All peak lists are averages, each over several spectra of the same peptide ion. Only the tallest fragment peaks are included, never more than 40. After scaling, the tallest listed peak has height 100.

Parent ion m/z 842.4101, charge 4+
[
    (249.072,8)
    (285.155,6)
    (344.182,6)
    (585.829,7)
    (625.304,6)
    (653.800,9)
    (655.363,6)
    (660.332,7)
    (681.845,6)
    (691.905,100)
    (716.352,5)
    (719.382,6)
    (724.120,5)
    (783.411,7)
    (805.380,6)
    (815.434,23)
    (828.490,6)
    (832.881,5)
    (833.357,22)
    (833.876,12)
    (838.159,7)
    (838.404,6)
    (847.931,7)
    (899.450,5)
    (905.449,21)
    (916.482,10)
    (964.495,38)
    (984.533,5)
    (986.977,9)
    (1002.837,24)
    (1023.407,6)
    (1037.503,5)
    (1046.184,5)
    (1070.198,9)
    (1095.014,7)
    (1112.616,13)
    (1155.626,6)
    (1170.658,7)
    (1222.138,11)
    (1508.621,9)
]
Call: GTAMN[Deamidated]PVDHPHGGGEGRNFGKHPVTPWGVQTK - possible; GTAMNPVDHPHGGGEGRN[Deamidated]FGKHPVTPWGVQTK - unlikely
The peaks do not settle the modification site.
What each peak is for the first candidate: 815.434 y7 | 916.482 y8 | 1112.616 y10 | 1222.138 y23 2+ | 964.495 y27 3+ | 1002.837 y28 3+ | 1070.198 y30 3+ | 838.159 precursor-NH3 4+ | 285.155 internal GVQ | 838.404 precursor-NH3 4+ iso1

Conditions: The sample comes from Escherichia coli. These are HCD spectra.